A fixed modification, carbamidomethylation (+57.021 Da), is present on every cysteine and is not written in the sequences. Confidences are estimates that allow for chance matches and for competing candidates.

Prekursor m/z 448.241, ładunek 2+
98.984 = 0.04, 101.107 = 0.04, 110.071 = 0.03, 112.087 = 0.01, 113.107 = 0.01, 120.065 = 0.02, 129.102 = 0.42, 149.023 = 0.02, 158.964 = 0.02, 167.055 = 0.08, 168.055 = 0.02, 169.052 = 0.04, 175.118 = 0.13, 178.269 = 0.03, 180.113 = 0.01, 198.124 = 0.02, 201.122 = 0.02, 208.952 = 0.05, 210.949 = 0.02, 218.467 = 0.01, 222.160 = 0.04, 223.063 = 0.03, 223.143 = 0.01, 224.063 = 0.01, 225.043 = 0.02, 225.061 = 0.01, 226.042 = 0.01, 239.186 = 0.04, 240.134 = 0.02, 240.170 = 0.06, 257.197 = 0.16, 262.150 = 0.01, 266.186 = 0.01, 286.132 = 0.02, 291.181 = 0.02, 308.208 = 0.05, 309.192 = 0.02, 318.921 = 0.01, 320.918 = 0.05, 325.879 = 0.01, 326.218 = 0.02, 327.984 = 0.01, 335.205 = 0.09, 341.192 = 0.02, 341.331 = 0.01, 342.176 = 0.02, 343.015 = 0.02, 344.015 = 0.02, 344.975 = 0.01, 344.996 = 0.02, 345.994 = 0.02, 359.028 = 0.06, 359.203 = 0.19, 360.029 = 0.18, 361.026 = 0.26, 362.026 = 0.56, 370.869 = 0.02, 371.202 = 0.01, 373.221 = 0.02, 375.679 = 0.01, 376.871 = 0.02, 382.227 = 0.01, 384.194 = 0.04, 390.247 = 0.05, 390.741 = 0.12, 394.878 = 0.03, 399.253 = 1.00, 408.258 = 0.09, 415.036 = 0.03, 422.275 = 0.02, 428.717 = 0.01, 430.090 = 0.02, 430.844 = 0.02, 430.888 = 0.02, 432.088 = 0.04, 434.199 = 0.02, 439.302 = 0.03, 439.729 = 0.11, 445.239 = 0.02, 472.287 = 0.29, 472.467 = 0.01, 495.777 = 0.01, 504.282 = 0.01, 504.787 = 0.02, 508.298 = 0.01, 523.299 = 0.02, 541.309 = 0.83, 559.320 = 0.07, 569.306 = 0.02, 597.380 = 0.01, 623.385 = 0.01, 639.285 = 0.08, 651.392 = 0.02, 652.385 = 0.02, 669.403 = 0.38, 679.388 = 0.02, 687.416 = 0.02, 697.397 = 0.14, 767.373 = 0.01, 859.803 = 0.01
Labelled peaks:
175.118  y1 +R
262.150  y2 +S
359.203  y3 +P
472.287  y4 +L
639.285  y5 +S[Phospho]
767.373  y6 +K
384.194  y6^2+
257.197  b2 +KK
341.192  y3-H2O
342.176  y3-NH3
541.309  y5-H3PO4
669.403  y6-H3PO4
335.205  y6-H3PO4^2+
375.679  y6-NH3^2+
239.186  b2-H2O
240.170  b2-NH3
326.218  b3-H3PO4
439.302  b4-H3PO4
623.385  b6-H3PO4
101.107  a1
399.253  precursor-H3PO4^2+
439.729  precursor-NH3^2+
112.087  immonium R-NH3
Candidate: KKS[Phospho]LPSR
Confidence: 0.99
Molecular formula: C35H67N12O13P
Theoretical neutral mass: 894.4688 Da
Precursor neutral mass: 894.467 Da
Order taken from the database: none

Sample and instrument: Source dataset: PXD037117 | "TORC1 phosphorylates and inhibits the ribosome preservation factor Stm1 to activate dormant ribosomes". The study covers Saccharomyces cerevisiae and Homo sapiens. Recorded for this sample: extract: phosphopeptides (Fe(III)-IMAC enrichment). Measurements were performed with Orbitrap Fusion Lumos as the instrument.